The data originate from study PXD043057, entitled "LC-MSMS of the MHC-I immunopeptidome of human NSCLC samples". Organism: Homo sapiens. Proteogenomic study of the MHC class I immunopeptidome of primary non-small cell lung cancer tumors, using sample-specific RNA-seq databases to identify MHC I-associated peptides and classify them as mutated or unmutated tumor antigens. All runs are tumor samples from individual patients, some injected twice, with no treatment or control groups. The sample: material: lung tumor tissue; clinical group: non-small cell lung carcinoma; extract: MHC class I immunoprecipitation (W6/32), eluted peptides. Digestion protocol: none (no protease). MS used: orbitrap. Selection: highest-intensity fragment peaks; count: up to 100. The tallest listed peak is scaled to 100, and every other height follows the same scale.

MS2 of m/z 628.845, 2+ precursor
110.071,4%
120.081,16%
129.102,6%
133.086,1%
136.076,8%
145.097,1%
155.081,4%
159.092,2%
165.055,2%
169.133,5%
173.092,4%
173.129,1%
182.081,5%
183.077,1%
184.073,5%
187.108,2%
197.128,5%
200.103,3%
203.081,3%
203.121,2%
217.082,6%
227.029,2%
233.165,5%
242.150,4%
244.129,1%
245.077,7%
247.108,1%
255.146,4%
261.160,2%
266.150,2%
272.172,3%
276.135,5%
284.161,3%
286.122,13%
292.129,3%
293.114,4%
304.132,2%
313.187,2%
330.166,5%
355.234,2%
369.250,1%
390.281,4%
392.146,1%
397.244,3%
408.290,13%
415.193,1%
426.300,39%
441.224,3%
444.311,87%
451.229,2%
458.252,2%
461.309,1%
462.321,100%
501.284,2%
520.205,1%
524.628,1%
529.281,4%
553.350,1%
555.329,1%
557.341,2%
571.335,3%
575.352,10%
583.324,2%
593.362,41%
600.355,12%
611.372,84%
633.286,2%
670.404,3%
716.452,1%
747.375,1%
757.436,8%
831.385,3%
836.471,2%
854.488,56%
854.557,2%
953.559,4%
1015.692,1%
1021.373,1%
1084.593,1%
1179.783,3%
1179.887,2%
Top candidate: ATMVPSVLWPR [almost certain]
Modified residues: none
Calculated monoisotopic mass: 1255.6747 Da
Neutral mass: 1255.675 Da
Order taken from the database: A1-T2, P10-R11
Labelled peaks:
mz,ion
272.17,y2
458.25,y3
571.34,y4
670.40,y5
757.44,y6
854.49,y7
953.56,y8
1084.59,y9
173.09,b2
304.13,b3
255.15,y2-NH3
441.22,y3-NH3
836.47,y7-H2O
155.08,b2-H2O
286.12,b3-H2O
145.10,a2
276.14,a3
159.09,W immonium